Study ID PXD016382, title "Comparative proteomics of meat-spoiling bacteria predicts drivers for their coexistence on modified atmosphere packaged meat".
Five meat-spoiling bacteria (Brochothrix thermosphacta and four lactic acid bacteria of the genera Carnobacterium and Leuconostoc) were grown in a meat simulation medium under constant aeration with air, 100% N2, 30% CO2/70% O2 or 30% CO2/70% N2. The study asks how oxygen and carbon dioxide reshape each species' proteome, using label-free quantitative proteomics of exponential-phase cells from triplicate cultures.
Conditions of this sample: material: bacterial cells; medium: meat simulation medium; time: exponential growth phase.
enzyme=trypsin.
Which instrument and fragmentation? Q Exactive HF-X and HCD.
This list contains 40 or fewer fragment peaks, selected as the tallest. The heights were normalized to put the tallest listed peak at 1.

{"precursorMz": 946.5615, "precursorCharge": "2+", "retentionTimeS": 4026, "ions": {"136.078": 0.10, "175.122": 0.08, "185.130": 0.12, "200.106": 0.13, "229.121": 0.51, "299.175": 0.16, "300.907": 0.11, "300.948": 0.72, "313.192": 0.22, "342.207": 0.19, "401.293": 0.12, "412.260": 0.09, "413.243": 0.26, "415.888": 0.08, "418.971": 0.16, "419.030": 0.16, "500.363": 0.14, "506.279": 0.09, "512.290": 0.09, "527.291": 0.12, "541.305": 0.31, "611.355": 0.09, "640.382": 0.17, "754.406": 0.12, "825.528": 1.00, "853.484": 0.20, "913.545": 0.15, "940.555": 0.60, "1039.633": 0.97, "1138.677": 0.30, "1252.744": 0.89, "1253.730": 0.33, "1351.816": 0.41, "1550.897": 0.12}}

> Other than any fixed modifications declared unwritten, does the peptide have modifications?
None to report.

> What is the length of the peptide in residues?
Residues: 17.

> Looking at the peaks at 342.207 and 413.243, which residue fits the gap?
The observed gap, 71.036, agrees with the residue mass of alanine (A), 71.037.

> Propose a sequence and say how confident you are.
1) VEIAQVNVVDPLDVLIR (99%)

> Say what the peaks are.
ion	m/z
y1	175.122
int IA	185.130
int AQ	200.106
b2	229.121
int AQV	299.175
int IAQ	313.192
b3	342.207
y3	401.293
int IAQV	412.260
b4	413.243
y4	500.363
b5	541.305
b6	640.382
b7	754.406
y7	825.528
b8	853.484
y8	940.555
y9	1039.633
y10	1138.677
y11	1252.744
y12	1351.816
y14	1550.897

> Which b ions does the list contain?
b2, b3, b4, b5, b6, b7 and b8.

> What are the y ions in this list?
y1, y3, y4, y7, y8, y9, y10, y11, y12 and y14.